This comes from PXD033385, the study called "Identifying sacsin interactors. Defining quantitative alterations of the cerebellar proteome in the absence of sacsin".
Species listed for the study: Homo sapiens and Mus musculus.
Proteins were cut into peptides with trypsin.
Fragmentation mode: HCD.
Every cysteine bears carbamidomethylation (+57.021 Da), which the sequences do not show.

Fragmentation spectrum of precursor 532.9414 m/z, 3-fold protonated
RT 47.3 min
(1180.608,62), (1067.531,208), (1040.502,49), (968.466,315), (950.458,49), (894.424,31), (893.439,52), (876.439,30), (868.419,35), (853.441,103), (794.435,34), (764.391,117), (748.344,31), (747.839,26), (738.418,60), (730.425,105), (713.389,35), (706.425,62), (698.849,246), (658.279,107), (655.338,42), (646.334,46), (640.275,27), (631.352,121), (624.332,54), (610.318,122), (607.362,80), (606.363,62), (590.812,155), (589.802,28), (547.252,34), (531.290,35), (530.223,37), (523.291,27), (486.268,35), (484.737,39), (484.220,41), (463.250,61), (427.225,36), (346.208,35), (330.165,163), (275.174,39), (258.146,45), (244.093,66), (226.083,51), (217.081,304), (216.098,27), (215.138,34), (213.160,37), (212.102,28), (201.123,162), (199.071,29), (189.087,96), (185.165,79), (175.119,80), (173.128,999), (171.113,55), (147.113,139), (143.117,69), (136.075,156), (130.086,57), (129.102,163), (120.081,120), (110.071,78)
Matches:
* SLSELVDDKFGTGTK, 0.99
Molecular formula: C69H113N17O26 | Theoretical neutral mass: 1595.8043 Da | Share of listed intensity explained: 66% | Bond coverage: 10 of 14 | Neutral mass: 1595.802 Da
Interpreted peaks: imm. F at 120.08; y1-H2O at 129.10; y1-NH3 at 130.09; y1 at 147.11; a2 at 173.13; int. LV-CO at 185.17; int. SE-CO at 189.09; int. SE-H2O at 199.07; b2 at 201.12; int. LV at 213.16; int. GTG at 216.10; int. SE at 217.08; int. LSE at 330.17; y8^2+ at 427.23; y5 at 463.25; y9^2+ at 484.74; y11^2+ at 590.81; y6 at 610.32; y12-H2O^2+ at 646.33; y12^2+ at 655.34; y13^2+ at 698.85; y7 at 738.42; y8 at 853.44; y9-H2O at 950.46; y9 at 968.47; y10 at 1067.53; y11 at 1180.61